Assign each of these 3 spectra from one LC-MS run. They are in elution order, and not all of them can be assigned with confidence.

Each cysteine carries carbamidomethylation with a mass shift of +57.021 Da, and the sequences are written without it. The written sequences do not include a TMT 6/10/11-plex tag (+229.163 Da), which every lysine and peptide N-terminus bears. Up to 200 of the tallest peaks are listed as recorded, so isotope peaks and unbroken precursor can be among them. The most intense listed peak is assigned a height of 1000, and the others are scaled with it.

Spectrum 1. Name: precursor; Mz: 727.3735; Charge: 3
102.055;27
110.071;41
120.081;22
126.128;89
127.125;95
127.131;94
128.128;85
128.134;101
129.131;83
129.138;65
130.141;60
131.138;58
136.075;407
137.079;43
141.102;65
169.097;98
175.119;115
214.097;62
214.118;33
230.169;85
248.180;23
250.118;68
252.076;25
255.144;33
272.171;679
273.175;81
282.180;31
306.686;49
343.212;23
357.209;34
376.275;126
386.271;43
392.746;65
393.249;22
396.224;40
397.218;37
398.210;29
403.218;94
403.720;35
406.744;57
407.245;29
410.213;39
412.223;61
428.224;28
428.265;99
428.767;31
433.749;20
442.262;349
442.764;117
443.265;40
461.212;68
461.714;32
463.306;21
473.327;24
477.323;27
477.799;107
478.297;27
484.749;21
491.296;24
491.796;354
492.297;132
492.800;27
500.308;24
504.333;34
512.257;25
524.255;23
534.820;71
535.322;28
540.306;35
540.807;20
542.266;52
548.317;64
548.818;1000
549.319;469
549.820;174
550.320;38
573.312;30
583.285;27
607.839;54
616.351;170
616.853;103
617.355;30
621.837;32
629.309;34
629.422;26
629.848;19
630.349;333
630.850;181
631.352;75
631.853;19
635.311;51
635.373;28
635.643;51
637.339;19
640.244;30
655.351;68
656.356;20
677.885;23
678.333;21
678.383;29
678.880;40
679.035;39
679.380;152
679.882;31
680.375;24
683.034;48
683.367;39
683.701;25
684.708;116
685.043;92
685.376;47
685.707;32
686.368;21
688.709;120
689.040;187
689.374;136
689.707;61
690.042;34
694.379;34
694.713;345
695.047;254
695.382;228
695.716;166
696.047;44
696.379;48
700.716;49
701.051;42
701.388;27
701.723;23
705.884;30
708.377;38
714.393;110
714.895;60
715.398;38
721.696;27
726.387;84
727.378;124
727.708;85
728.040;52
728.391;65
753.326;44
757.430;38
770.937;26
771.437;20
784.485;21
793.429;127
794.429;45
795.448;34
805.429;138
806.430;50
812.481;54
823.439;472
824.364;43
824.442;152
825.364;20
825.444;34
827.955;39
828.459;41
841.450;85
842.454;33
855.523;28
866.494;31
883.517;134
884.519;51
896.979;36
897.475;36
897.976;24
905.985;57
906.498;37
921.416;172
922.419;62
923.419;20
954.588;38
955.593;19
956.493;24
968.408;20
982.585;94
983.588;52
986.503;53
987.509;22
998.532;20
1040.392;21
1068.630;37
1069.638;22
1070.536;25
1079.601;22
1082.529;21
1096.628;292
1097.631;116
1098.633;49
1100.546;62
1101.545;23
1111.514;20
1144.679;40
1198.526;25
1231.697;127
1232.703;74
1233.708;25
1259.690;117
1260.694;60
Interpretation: RPETVAVNYPALNSS[Phospho]PR, probability 95%
Formula: C89[13C]4H152N26[15N]O31P
Calculated monoisotopic mass: 2179.0990 Da
From protein: E3 SUMO-protein ligase PIAS4-A (pias4a, F1R4C4)
Location: 77-93
Measured neutral mass: 2179.099 Da
Assignments: 175.119 [y1 +R], 272.171 [y2 +P], 640.244 [y5 +NSS[Phospho]], 753.326 [y6 +L], 824.364 [y7 +A], 921.416 [y8 +P], 461.212 [y8++], 1198.526 [y10 +NY], 386.271 [b1 +R], 306.686 [b3++ +PE], 357.209 [b4++ +T], 812.481 [b5 +V], 406.744 [b5++], 883.517 [b6 +A], 442.262 [b6++], 982.585 [b7 +V], 491.796 [b7++], 1096.628 [b8 +N], 548.818 [b8++], 1259.690 [b9 +Y], 630.349 [b9++], 678.880 [b10++ +P], 714.393 [b11++ +A], 770.937 [b12++ +L], 827.955 [b13++ +N], 255.144 [y2-NH3], 428.224 [y4-H3PO4], 542.266 [y5-H3PO4], 655.351 [y6-H3PO4], 823.439 [y8-H3PO4], 412.223 [y8-H3PO4++], 986.503 [y9-H3PO4], 1100.546 [y10-H3PO4], 795.448 [b5-NH3], 866.494 [b6-NH3], 433.749 [b6-NH3++], 1079.601 [b8-NH3], 540.306 [b8-NH3++], 621.837 [b9-NH3++], 705.884 [b11-NH3++], 905.985 [b15-H3PO4++], 784.485 [a5], 855.523 [a6], 954.588 [a7], 1068.630 [a8], 1231.697 [a9], 694.713 [prec-H3PO4+++], 721.696 [prec-NH3+++], 141.102 [internal-PA-CO], 169.097 [internal-PA], 214.118 [internal-VN], 282.180 [internal-PAL], 396.224 [internal-PALN], 102.055 [immonium E], 136.075 [immonium Y], 230.169 [cleaved tag], 126.128 [tag reporter], 127.125 [tag reporter], 127.131 [tag reporter], 128.128 [tag reporter], 128.134 [tag reporter], 129.131 [tag reporter], 129.138 [tag reporter], 130.141 [tag reporter], 131.138 [tag reporter], 137.079 [immonium Y isotope], 273.175 [y2 isotope], 407.245 [b5++ isotope], 442.764 [b6++ isotope], 443.265 [b6++ 2nd isotope], 461.714 [y8++ isotope], 492.297 [b7++ isotope], 492.800 [b7++ 2nd isotope], 540.807 [b8-NH3++ isotope], 549.319 [b8++ isotope], 549.820 [b8++ 2nd isotope], 550.320 [b8++ 3rd isotope], 630.850 [b9++ isotope], 631.352 [b9++ 2nd isotope], 631.853 [b9++ 3rd isotope], 656.356 [y6-H3PO4 isotope], 695.047 [prec-H3PO4+++ isotope], 695.382 [prec-H3PO4+++ 2nd isotope], 695.716 [prec-H3PO4+++ 3rd isotope], 714.895 [b11++ isotope], 715.398 [b11++ 2nd isotope], 771.437 [b12++ isotope], 824.442 [y8-H3PO4 isotope], 825.364 [y7 isotope], 825.444 [y8-H3PO4 2nd isotope], 828.459 [b13++ isotope], 884.519 [b6 isotope], 922.419 [y8 isotope], 923.419 [y8 2nd isotope], 955.593 [a7 isotope], 983.588 [b7 isotope], 987.509 [y9-H3PO4 isotope], 1069.638 [a8 isotope], 1097.631 [b8 isotope], 1098.633 [b8 2nd isotope], 1101.545 [y10-H3PO4 isotope], 1232.703 [a9 isotope], 1233.708 [a9 2nd isotope], 1260.694 [b9 isotope]

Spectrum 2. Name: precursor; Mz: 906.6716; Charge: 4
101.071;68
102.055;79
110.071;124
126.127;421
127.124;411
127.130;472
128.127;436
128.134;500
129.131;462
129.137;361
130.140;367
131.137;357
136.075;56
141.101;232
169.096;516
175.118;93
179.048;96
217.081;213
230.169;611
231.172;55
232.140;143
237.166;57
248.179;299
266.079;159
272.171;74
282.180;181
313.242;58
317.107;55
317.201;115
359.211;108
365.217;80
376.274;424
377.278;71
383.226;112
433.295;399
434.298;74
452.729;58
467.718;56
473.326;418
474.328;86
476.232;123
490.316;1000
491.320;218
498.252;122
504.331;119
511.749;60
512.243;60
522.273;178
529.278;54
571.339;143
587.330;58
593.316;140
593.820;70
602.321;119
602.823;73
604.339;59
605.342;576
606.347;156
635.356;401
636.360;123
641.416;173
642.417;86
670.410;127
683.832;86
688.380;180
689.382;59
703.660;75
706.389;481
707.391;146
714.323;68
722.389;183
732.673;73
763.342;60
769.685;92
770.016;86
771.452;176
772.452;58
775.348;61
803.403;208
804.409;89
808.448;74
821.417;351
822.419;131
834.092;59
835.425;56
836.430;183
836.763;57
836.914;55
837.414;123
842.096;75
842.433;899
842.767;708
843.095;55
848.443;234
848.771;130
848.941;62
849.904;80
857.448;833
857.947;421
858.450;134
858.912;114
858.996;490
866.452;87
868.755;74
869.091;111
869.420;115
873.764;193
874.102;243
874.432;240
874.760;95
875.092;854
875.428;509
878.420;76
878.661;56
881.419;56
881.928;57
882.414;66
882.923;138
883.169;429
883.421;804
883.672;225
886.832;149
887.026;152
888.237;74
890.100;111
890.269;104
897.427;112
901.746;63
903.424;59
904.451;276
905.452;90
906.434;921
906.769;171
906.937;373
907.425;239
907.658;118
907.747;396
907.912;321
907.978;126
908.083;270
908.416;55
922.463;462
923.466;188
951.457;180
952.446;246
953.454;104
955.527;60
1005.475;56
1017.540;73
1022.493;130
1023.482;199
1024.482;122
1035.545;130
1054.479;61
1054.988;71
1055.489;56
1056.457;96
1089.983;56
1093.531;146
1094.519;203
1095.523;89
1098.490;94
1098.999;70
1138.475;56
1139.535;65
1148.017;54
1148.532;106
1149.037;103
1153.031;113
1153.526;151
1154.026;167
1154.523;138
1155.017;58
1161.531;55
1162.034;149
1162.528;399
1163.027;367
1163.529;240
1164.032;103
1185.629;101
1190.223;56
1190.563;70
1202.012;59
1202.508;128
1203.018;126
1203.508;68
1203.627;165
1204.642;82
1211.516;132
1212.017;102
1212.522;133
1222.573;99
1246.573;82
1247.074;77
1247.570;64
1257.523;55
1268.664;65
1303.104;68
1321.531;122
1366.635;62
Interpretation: EYISNDAAQS[Phospho]DDDDKSQPALTDTDGGK, probability 60%; or EYISNDAAQSDDDDKS[Phospho]QPALTDTDGGK, probability 25%
From protein: WD repeat-containing protein 44 isoform X1 (wdr44, A0AC58JKE7)
Location: 386-412
Measured neutral mass: 3622.657 Da
Assignments (top candidate): 376.274 [y1 +K], 433.295 [y2 +G], 490.316 [y3 +G], 605.342 [y4 +D], 706.389 [y5 +T], 821.417 [y6 +D], 922.463 [y7 +T], 1035.545 [y8 +L], 1203.627 [y10 +PA], 602.321 [y10++], 359.211 [b1 +E], 522.273 [b2 +Y], 635.356 [b3 +I], 722.389 [b4 +S], 836.430 [b5 +N], 951.457 [b6 +D], 1022.493 [b7 +A], 1093.531 [b8 +A], 587.330 [y4-H2O], 688.380 [y5-H2O], 803.403 [y6-H2O], 904.451 [y7-H2O], 452.729 [y7-H2O++], 1017.540 [y8-H2O], 1185.629 [y10-H2O], 593.316 [y10-H2O++], 1005.475 [b7-NH3], 1054.479 [b15-H3PO4++], 1138.475 [b16-NH3++], 1162.034 [b17-H3PO4++], 1202.012 [b17-H2O++], 1202.508 [b17-NH3++], 923.466 [a6], 282.180 [internal-PAL], 317.107 [internal-SND], 383.226 [internal-PALT], 498.252 [internal-PALTD], 101.071 [immonium Q], 102.055 [immonium E], 136.075 [immonium Y], 230.169 [cleaved tag], 126.127 [tag reporter], 127.124 [tag reporter], 127.130 [tag reporter], 128.127 [tag reporter], 128.134 [tag reporter], 129.131 [tag reporter], 129.137 [tag reporter], 130.140 [tag reporter], 131.137 [tag reporter], 231.172 [cleaved tag isotope], 377.278 [y1 isotope], 434.298 [y2 isotope], 491.320 [y3 isotope], 593.820 [y10-H2O++ isotope], 602.823 [y10++ isotope], 606.347 [y4 isotope], 636.360 [b3 isotope], 689.382 [y5-H2O isotope], 707.391 [y5 isotope], 804.409 [y6-H2O isotope], 822.419 [y6 isotope], 905.452 [y7-H2O isotope], 1054.988 [b15-H3PO4++ isotope], 1055.489 [b15-H3PO4++ 2nd isotope], 1162.528 [b17-H3PO4++ isotope], 1163.027 [b17-H3PO4++ 2nd isotope], 1163.529 [b17-H3PO4++ 3rd isotope], 1203.018 [b17-NH3++ isotope]

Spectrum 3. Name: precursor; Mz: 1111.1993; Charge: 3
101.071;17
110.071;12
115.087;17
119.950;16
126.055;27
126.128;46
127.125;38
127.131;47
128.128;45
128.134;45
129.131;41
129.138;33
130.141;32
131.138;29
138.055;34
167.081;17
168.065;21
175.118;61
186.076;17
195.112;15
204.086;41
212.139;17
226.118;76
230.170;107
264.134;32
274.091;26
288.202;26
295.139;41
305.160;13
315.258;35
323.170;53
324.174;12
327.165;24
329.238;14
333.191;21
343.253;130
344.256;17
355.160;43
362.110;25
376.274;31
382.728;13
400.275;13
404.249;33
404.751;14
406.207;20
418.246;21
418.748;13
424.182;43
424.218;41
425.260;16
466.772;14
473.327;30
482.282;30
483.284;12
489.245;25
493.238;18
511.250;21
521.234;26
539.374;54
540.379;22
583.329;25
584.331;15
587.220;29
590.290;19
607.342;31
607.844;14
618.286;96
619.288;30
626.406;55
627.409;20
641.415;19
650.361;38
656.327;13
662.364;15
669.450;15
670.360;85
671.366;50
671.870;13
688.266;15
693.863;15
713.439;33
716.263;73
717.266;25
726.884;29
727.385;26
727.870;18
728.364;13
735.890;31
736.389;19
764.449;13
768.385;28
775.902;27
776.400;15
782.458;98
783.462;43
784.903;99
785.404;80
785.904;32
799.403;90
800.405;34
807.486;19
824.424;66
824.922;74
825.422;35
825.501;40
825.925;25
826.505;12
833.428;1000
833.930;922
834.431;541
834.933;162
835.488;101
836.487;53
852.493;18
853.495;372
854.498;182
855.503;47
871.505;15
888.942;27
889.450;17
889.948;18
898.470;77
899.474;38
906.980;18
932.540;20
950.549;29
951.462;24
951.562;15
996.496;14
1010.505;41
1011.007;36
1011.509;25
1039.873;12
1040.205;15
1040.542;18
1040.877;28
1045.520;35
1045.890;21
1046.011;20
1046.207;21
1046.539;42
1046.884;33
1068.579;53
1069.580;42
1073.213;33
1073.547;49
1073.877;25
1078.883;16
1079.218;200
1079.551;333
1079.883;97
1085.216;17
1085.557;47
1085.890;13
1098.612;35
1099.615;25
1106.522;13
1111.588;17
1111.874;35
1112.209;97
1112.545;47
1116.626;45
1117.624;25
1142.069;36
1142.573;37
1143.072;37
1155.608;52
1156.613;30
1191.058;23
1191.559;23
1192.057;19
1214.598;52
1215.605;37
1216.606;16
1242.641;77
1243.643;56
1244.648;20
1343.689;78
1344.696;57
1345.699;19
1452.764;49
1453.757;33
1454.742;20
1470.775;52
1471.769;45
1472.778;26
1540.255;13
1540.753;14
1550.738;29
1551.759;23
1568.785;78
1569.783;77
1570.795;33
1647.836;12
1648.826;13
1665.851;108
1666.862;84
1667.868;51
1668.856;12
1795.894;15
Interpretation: LPVSSS[Phospho]APPS[Phospho]PQEPPQTSSGLVESTGHLR, probability 95%
Formula: C134[13C]4H226N37[15N]O53P2
Calculated monoisotopic mass: 3330.5737 Da
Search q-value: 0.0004
From protein: Diphthine methyltransferase (dph7, A3KNN6)
Location: 339-367
Measured neutral mass: 3330.576 Da
Assignments: 175.118 [y1 +R], 288.202 [y2 +L], 425.260 [y3 +H], 482.282 [y4 +G], 583.329 [y5 +T], 670.360 [y6 +S], 799.403 [y7 +E], 898.470 [y8 +V], 1068.579 [y10 +GL], 1155.608 [y11 +S], 1242.641 [y12 +S], 1343.689 [y13 +T], 1568.785 [y15 +PQ], 784.903 [y15++], 1665.851 [y16 +P], 833.428 [y16++], 1010.505 [y19++ +PQE], 1191.058 [y22++ +PPS[Phospho]], 343.253 [b1 +L], 539.374 [b3 +PV], 626.406 [b4 +S], 713.439 [b5 +S], 727.870 [y14-NH3++], 775.902 [y15-H2O++], 1647.836 [y16-H2O], 824.424 [y16-H2O++], 824.922 [y16-NH3++], 888.942 [y17-H2O++], 1142.069 [y22-H3PO4++], 782.458 [b6-H3PO4], 853.495 [b7-H3PO4], 950.549 [b8-H3PO4], 1214.598 [b10-H3PO4], 315.258 [a1], 195.112 [internal-PP], 226.118 [internal-PQ], 323.170 [internal-PPQ], 327.165 [internal-PQT], 355.160 [internal-PQE], 362.110 [internal-PPS[Phospho]], 424.218 [internal-PPQT], 511.250 [internal-PPQTS], 587.220 [internal-PPS[Phospho]PQ], 716.263 [internal-PPS[Phospho]PQE], 101.071 [immonium Q], 110.071 [immonium H], 230.170 [cleaved tag], 126.128 [tag reporter], 127.125 [tag reporter], 127.131 [tag reporter], 128.128 [tag reporter], 128.134 [tag reporter], 129.131 [tag reporter], 129.138 [tag reporter], 130.141 [tag reporter], 131.138 [tag reporter], 324.174 [internal-PPQ isotope], 344.256 [b1 isotope], 483.284 [y4 isotope], 540.379 [b3 isotope], 584.331 [y5 isotope], 627.409 [b4 isotope], 671.366 [y6 isotope], 717.266 [internal-PPS[Phospho]PQE isotope], 776.400 [y15-H2O++ isotope], 783.462 [b6-H3PO4 isotope], 785.404 [y15++ isotope], 785.904 [y15++ 2nd isotope], 800.405 [y7 isotope], 825.422 [y16-NH3++ isotope], 825.925 [y16-NH3++ 2nd isotope], 833.930 [y16++ isotope], 834.431 [y16++ 2nd isotope], 834.933 [y16++ 3rd isotope], 854.498 [b7-H3PO4 isotope], 855.503 [b7-H3PO4 2nd isotope], 889.450 [y17-H2O++ isotope], 889.948 [y17-H2O++ 2nd isotope], 899.474 [y8 isotope], 1011.007 [y19++ isotope], 1011.509 [y19++ 2nd isotope], 1069.580 [y10 isotope], 1142.573 [y22-H3PO4++ isotope], 1143.072 [y22-H3PO4++ 2nd isotope], 1156.613 [y11 isotope], 1191.559 [y22++ isotope], 1192.057 [y22++ 2nd isotope], 1215.605 [b10-H3PO4 isotope], 1216.606 [b10-H3PO4 2nd isotope], 1243.643 [y12 isotope], 1244.648 [y12 2nd isotope], 1344.696 [y13 isotope], 1345.699 [y13 2nd isotope], 1569.783 [y15 isotope], 1570.795 [y15 2nd isotope], 1648.826 [y16-H2O isotope], 1666.862 [y16 isotope], 1667.868 [y16 2nd isotope]

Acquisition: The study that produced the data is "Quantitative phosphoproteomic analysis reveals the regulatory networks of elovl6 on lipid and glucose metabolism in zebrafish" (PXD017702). Taxonomy: Danio rerio. The sample: material: liver; extract: IMAC phosphopeptide enrichment; tmt mix: wild type and elovl6 knockout livers. Peptides were produced with trypsin as the protease. Acquired on Q Exactive Plus with HCD.